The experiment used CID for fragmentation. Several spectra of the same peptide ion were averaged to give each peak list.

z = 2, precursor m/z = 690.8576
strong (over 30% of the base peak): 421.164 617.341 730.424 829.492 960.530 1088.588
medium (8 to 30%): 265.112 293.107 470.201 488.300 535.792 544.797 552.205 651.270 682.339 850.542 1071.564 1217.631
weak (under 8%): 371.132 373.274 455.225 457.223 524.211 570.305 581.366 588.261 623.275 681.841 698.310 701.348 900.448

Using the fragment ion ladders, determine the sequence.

Charge 2+ and m/z 690.8576 put the neutral mass of the precursor at 1379.701 Da.

Start at 19.018 (water plus a proton) and follow the y series from the C-terminus:
y ion 373.274: +354.256 = an unread stretch
y ion 488.300: +115.026 = D
y ion 617.341: +129.041 = E
y ion 730.424: +113.083 = L/I
y ion 829.492: +99.068 = V
y ion 960.530: +131.038 = M
y ion 1088.588: +128.058 = Q
y ion 1217.631: +129.043 = E
From the end of the y ladder to the whole peptide (MH+): 163.08 = Y

Starting from a proton (1.007), the b series reads from the N-terminus:
b2 293.107: +292.100 = a gap consistent with E + Y
b3 421.164: +128.057 = Q
b4 552.205: +131.041 = M
b5 651.270: +99.065 = V

From these steps alone: YEQMVLED{354.256}. Any L could be I.

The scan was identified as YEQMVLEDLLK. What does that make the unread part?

The gap of 354.256 is LLK, calculated 354.263.
The peptide's calculated mass is 1379.701 Da.

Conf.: 0.99
Fragment assignments: 265.112 (a2) | 293.107 (b2) | 373.274 (y3) | 421.164 (b3) | 457.223 (VLED internal) | 488.300 (y4) | 524.211 (a4) | 535.792 (y9-H2O(2+)) | 544.797 (y9(2+)) | 552.205 (b4) | 617.341 (y5) | 623.275 (a5) | 651.270 (b5) | 681.841 (parent-H2O(2+)) | 682.339 (parent-NH3(2+)) | 730.424 (y6) | 829.492 (y7) | 960.530 (y8) | 1071.564 (y9-NH3) | 1088.588 (y9) | 1217.631 (y10)